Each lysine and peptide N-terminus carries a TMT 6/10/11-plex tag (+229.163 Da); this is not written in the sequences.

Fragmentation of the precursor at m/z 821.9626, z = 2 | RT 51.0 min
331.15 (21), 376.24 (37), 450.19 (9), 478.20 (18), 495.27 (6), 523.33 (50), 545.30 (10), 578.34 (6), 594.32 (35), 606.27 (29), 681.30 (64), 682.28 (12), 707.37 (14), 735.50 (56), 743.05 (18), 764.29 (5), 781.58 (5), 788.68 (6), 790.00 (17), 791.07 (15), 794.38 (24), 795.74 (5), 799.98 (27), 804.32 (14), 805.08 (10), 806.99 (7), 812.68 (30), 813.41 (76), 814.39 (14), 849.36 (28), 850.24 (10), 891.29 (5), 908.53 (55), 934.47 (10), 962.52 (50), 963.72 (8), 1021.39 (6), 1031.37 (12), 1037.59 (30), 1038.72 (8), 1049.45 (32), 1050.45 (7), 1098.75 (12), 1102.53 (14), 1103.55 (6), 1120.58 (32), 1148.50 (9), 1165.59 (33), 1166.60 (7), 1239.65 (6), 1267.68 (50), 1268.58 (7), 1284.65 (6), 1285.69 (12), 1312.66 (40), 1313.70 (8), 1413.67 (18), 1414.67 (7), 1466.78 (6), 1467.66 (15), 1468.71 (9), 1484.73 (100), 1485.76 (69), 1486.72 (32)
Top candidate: TFQENLSAFK [very high]
Modifications: only the fixed ones
Calculated mass: 1641.9132 Da
Intensity explained: 58%
Bonds covered: 9 of 9
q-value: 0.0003
Taxon: Homo sapiens
Observed mass: 1641.911 Da
Residues the ladder does not order: none
Fragment matches: b1 = 331.15, y1 = 376.24, a2 = 450.19, b2 = 478.20, y2 = 523.33, a3 = 578.34, y3 = 594.32, b3 = 606.27, y4 = 681.30, y4 iso1 = 682.28, a4 = 707.37, b4 = 735.50, y5 = 794.38, b5 = 849.36, b5 iso1 = 850.24, y6 = 908.53, a6 = 934.47, b6 = 962.52, y7 = 1037.59, y7 iso1 = 1038.72, b7 = 1049.45, b7 iso1 = 1050.45, b8-H2O = 1102.53, b8 = 1120.58, y8-NH3 = 1148.50, y8 = 1165.59, y8 iso1 = 1166.60, a9 = 1239.65, b9 = 1267.68, b9 iso1 = 1268.58, y9 = 1312.66, y9 iso1 = 1313.70

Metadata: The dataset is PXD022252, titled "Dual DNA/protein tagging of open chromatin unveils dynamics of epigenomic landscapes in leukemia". The sample is from Homo sapiens. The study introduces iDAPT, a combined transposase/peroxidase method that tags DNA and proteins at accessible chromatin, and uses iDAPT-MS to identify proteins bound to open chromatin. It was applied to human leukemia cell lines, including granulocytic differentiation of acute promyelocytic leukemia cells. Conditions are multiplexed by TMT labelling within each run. The sample: material: nuclear lysate; extract: streptavidin enrichment of biotin-tagged chromatin proteins. Proteolytic enzyme: trypsin. Instrument: LTQ Orbitrap, CID. Low-resolution MS/MS; allow 0.5 m/z on fragment masses.